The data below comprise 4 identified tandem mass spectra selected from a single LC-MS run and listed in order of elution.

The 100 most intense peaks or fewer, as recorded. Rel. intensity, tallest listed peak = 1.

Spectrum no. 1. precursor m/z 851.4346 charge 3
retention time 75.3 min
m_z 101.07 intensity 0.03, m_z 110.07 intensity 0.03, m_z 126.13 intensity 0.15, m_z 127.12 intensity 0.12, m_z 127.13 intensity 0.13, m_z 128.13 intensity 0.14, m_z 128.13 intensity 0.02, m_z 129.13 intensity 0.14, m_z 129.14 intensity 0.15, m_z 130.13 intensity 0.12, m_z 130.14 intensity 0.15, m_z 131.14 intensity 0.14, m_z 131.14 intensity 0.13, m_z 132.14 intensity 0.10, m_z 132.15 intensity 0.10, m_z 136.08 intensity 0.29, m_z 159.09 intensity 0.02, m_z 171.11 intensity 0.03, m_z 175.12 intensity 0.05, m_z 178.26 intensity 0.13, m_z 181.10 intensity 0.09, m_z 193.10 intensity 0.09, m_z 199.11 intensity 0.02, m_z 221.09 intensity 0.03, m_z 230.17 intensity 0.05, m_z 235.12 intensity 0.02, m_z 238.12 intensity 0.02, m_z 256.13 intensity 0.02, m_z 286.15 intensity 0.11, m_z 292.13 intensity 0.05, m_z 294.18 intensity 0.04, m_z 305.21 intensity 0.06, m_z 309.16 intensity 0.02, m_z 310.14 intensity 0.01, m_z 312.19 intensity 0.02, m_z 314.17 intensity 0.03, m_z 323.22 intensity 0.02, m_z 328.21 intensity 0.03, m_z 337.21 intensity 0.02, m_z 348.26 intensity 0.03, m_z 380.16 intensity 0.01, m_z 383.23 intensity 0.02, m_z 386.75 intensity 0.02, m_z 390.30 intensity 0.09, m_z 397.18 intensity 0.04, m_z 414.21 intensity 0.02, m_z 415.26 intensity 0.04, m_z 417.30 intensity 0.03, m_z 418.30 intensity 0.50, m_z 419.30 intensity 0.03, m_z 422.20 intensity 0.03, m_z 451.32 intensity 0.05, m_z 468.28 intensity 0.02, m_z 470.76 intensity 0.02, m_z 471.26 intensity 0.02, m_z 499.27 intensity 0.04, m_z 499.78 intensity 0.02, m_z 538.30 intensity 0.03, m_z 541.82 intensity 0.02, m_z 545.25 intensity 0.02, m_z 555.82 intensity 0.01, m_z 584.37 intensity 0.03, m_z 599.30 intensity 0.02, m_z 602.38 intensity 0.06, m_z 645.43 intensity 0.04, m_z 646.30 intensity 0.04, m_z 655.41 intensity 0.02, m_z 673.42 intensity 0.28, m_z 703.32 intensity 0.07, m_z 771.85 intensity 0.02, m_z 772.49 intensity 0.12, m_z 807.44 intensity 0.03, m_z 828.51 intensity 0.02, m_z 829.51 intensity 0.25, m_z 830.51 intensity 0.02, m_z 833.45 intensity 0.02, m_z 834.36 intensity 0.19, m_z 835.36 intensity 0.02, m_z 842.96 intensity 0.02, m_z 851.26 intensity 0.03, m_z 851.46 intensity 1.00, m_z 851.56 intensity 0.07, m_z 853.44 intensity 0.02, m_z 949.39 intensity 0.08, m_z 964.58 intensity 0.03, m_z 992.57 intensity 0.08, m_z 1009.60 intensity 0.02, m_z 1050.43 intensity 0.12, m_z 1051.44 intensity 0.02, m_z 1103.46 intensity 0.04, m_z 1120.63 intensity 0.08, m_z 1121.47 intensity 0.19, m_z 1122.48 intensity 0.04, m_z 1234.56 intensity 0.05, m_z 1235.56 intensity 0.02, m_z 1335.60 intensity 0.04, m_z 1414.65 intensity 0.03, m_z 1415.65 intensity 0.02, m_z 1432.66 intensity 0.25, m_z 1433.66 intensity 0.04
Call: (tmtpro)-IPSAVGYQPTLATDMGTMQE(-h2o)R 90%
Precursor mass error: +3.3 ppm
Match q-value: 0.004
Organism: Mus musculus
What each peak is: y1 +R at 175.12, y2 +E(-h2o) at 286.15, y3 +Q at 414.21, y4 +M at 545.25, y5 +T at 646.30, y6 +G at 703.32, y7 +M at 834.36, y8 +D at 949.39, y9 +T at 1050.43, y10 +A at 1121.47, y11 +L at 1234.56, y12 +T at 1335.60, y13 +P at 1432.66, b1 +(tmtpro)-I at 418.30, b3 +PS at 602.38, b4 +A at 673.42, b5 +V at 772.49, b6 +G at 829.51, b7 +Y at 992.57, b8 +Q at 1120.63, y3-17 at 397.18, y10-18 at 1103.46, y13-18 at 1414.65, y14-18^2 at 771.85, b3-18 at 584.37, b4-18 at 655.41, a1 at 390.30, a4 at 645.43, a7 at 964.58, int(AV) at 171.11, int(PT-18) at 181.10, int(GY-28) at 193.10, int(PT) at 199.11, int(GY) at 221.09, int(PSA-18) at 238.12, int(PSA) at 256.13, int(YQ) at 292.13, int(PTL-18) at 294.18, int(PTL) at 312.19, int(PTLA) at 383.23, int(PTLATD) at 599.30, Q immonium at 101.07, Y immonium at 136.08, whole tag at 305.21, tag reporter at 126.13, tag reporter at 127.12, tag reporter at 127.13, tag reporter at 128.13, tag reporter at 128.13, tag reporter at 129.13, tag reporter at 129.14, tag reporter at 130.13, tag reporter at 130.14, tag reporter at 131.14, tag reporter at 131.14, tag reporter at 132.14, tag reporter at 132.15, b1+i at 419.30, b6+i at 830.51, y7+i at 835.36, y9+i at 1051.44, y10+i at 1122.48, y11+i at 1235.56, y13-18+i at 1415.65, y13+i at 1433.66

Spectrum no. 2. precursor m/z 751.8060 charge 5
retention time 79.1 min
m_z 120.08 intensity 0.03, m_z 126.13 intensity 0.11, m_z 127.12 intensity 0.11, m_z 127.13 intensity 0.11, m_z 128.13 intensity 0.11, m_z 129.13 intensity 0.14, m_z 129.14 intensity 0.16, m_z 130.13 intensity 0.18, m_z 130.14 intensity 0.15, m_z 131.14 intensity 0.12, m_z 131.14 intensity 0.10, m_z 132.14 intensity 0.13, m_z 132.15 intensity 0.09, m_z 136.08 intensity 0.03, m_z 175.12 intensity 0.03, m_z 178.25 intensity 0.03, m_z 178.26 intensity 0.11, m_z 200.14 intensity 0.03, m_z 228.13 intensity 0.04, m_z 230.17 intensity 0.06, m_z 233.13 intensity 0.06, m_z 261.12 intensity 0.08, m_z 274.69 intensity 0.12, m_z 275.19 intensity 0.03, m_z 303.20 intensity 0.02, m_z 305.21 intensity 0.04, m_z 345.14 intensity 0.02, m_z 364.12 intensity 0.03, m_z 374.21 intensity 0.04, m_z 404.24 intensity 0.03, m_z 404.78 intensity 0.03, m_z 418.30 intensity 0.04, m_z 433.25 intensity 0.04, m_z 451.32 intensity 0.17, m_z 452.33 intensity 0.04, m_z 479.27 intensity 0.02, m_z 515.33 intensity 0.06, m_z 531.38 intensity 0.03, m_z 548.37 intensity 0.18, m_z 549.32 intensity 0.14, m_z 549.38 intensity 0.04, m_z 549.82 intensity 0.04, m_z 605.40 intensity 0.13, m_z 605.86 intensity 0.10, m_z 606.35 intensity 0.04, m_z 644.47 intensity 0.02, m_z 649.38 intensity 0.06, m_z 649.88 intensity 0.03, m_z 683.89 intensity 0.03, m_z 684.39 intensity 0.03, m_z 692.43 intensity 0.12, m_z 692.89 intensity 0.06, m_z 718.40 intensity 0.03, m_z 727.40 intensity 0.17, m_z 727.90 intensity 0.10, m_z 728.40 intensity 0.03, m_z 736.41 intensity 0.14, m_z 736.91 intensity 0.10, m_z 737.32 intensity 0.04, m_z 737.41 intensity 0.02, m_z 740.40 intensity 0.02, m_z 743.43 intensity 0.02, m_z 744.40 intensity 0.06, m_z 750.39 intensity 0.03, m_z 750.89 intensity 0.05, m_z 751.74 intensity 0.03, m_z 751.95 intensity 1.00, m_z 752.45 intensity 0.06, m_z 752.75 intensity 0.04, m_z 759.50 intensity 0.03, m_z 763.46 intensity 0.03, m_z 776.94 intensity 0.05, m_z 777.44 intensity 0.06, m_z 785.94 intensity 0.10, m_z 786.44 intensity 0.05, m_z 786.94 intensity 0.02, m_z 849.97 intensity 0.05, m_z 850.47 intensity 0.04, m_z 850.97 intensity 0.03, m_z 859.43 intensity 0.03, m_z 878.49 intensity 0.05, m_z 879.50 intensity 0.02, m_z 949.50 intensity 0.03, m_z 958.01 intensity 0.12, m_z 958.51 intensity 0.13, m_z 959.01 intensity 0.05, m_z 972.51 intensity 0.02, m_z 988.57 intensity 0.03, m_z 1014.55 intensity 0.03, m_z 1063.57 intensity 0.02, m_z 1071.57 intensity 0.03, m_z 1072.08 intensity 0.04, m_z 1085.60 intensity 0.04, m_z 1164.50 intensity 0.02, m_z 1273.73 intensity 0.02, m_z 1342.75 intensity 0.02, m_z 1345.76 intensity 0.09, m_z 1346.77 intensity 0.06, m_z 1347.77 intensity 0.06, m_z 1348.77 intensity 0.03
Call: (tmtpro)-AK(tmtpro)C(cam)ELSSSVQTDINLPYLTM(ox)DASGPK(tmtpro) selected as M+1 98%
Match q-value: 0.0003
Organism: Mus musculus
What each peak is: y1 +K(tmtpro) at 451.32, y2 +P at 548.37, y2^2 at 274.69, y3 +G at 605.40, y3^2 at 303.20, y4 +S at 692.43, y5 +A at 763.46, y6 +D at 878.49, b2^2 +(tmtpro)-AK(tmtpro) at 404.78, b4^2 +C(cam)E at 549.32, b5^2 +L at 605.86, b6^2 +S at 649.38, b7^2 +S at 692.89, b8^2 +S at 736.41, b9^2 +V at 785.94, b10^2 +Q at 849.97, b12^2 +TD at 958.01, b13^2 +I at 1014.55, b14^2 +N at 1071.57, b7-18^2 at 683.89, b8-18^2 at 727.40, b9-18^2 at 776.94, b12-17^2 at 949.50, int(VQ-28) at 200.14, int(VQ) at 228.13, int(PY-28) at 233.13, int(PY) at 261.12, int(QTD) at 345.14, int(TM(ox)D) at 364.12, int(LPY) at 374.21, int(PYLTM(ox)D) at 737.32, Y immonium at 136.08, whole tag at 305.21, tag reporter at 126.13, tag reporter at 127.12, tag reporter at 127.13, tag reporter at 128.13, tag reporter at 129.13, tag reporter at 129.14, tag reporter at 130.13, tag reporter at 130.14, tag reporter at 131.14, tag reporter at 131.14, tag reporter at 132.14, tag reporter at 132.15, y2^2+i at 275.19, y1+i at 452.33, y2+i at 549.38, b4^2+i at 549.82, b6^2+i at 649.88, b7-18^2+i at 684.39, b8-18^2+i at 727.90, b8-18^2+2i at 728.40, b8^2+i at 736.91, b8^2+2i at 737.41, b9-18^2+i at 777.44, b9^2+i at 786.44, b9^2+2i at 786.94, b10^2+i at 850.47, b10^2+2i at 850.97, y6+i at 879.50, b12^2+i at 958.51, b12^2+2i at 959.01, b14^2+i at 1072.08

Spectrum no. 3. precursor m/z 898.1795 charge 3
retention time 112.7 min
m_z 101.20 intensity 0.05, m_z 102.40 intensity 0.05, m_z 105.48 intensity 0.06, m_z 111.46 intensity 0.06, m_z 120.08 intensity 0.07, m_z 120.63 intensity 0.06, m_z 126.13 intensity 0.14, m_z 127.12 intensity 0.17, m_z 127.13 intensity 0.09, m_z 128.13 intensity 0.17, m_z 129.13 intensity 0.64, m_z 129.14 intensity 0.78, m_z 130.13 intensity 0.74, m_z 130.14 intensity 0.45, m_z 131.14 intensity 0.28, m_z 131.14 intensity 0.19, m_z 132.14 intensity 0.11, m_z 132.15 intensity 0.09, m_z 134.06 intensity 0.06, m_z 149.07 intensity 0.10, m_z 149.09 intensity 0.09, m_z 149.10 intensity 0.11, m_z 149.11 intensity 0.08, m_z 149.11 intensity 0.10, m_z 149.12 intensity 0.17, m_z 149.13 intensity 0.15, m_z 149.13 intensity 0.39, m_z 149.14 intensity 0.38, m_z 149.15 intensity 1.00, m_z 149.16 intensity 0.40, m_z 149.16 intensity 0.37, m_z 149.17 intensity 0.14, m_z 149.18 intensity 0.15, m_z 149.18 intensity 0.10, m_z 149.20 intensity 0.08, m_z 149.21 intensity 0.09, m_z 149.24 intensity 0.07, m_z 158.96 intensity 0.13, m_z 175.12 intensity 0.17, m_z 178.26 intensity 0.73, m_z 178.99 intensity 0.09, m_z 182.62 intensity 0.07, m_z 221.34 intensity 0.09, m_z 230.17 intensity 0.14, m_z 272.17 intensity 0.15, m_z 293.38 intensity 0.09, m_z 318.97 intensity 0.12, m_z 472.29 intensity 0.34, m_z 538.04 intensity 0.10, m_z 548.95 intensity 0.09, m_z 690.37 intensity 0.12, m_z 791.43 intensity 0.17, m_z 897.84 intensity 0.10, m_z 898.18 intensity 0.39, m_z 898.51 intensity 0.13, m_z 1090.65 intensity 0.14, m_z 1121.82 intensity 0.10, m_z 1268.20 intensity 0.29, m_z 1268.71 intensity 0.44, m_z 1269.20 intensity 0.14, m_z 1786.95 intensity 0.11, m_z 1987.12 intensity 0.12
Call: (tmtpro)-QGAETVQELLEVAK(tmtpro)DSIPR selected as M+1 90%
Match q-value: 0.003
Organism: Mus musculus
What each peak is: y1 +R at 175.12, y2 +P at 272.17, y4 +SI at 472.29, y7 +AK(tmtpro)D at 1090.65, b4 at 690.37, b5 +T at 791.43, p^3 at 897.84, tag reporter at 126.13, tag reporter at 127.12, tag reporter at 127.13, tag reporter at 128.13, tag reporter at 129.13, tag reporter at 129.14, tag reporter at 130.13, tag reporter at 130.14, tag reporter at 131.14, tag reporter at 131.14, tag reporter at 132.14, tag reporter at 132.15, p^3+i at 898.18, p^3+2i at 898.51

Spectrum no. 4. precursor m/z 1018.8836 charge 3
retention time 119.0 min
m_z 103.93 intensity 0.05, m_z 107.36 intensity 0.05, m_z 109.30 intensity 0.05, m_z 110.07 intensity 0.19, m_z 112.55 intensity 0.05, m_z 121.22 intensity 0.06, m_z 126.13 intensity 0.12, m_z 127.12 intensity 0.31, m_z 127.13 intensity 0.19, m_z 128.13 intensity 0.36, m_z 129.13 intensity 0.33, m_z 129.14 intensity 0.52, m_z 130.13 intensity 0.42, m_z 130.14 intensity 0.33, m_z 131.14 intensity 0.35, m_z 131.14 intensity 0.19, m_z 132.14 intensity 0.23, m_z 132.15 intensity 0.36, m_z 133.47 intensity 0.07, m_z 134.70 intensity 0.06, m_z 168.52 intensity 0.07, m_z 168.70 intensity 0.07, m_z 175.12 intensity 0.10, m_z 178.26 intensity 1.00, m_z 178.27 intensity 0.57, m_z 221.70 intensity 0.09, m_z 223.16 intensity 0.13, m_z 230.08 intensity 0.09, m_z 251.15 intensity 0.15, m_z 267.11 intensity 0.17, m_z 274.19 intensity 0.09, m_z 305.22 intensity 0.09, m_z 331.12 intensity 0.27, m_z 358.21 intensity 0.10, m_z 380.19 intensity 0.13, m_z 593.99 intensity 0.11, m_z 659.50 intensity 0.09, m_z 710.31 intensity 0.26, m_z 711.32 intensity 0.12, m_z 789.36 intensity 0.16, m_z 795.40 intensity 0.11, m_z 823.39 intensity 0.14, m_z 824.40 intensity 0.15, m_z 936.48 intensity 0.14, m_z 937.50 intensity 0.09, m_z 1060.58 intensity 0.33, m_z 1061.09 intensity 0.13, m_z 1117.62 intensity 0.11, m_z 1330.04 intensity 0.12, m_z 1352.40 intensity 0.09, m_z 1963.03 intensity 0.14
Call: DNTIEHLLPLFLAQLK(tmtpro)DEC(cam)PEVR 90%
Precursor mass error: +3.6 ppm
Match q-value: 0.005
Organism: Mus musculus
What each peak is: y1 +R at 175.12, y2 +V at 274.19, y6 at 789.36, b2 +DN at 230.08, b3 +T at 331.12, b6 +IEH at 710.31, b7 +L at 823.39, b8 +L at 936.48, a7 at 795.40, int(PLF) at 358.21, int(IEH) at 380.19, H immonium at 110.07, whole tag at 305.22, tag reporter at 126.13, tag reporter at 127.12, tag reporter at 127.13, tag reporter at 128.13, tag reporter at 129.13, tag reporter at 129.14, tag reporter at 130.13, tag reporter at 130.14, tag reporter at 131.14, tag reporter at 131.14, tag reporter at 132.14, tag reporter at 132.15, b6+i at 711.32, b7+i at 824.40

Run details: The sample originates from Mus musculus. For digestion, trypsin was used. The measurements used Orbitrap Fusion Lumos as the mass spectrometer and HCD for fragmentation.